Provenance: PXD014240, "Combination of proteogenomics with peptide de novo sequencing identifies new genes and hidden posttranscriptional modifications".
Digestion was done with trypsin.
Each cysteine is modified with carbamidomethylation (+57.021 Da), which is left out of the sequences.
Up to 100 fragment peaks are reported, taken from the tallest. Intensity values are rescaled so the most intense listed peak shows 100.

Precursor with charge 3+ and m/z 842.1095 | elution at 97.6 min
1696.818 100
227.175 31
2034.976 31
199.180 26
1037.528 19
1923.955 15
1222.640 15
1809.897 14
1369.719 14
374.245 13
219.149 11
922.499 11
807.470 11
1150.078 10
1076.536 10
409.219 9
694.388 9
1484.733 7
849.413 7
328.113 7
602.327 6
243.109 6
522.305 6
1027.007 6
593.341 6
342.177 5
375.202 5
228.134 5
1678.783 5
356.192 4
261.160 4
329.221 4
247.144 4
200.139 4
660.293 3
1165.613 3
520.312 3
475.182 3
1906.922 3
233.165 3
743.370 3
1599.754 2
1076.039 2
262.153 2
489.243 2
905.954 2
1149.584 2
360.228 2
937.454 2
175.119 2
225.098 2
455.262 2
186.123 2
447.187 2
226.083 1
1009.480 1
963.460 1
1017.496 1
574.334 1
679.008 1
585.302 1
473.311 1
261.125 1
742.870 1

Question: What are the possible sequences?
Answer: ILFVQNLPDDFGKDDLTAIFSR, probability 0.99

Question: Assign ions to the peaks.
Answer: y1 175.119, int GK 186.123, a2 199.180, int VQ-28 200.139, int FV-28 219.149, b2 227.175, int VQ 228.134, int LF-28 233.165, int QN 243.109, int FV 247.144, int LF 261.160, y2 262.153, int PDD 328.113, int VQN 342.177, int QNL 356.192, int LFV 360.228, b3 374.245, int FVQ 375.202, y3 409.219, int VQNL 455.262, b4 473.311, int PDDF 475.182, int FVQN 489.243, y4 522.305, y5 593.341, y6 694.388, y13^2 742.870, y7 807.470, y8 922.499, y18-18^2 1017.496, y9 1037.528, y19^2 1076.039, y20^2 1149.584, y10 1165.613, y11 1222.640, y12 1369.719, y13 1484.733, y14 1599.754, y15-18 1678.783, y15 1696.818, y16 1809.897, y17-17 1906.922, y17 1923.955, y18-17 2034.976

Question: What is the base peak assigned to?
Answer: It is y15 at m/z 1696.818: the last 15 residues (PDDFGKDDLTAIFSR), charge 1+.

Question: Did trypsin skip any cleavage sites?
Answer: 1, located after K13.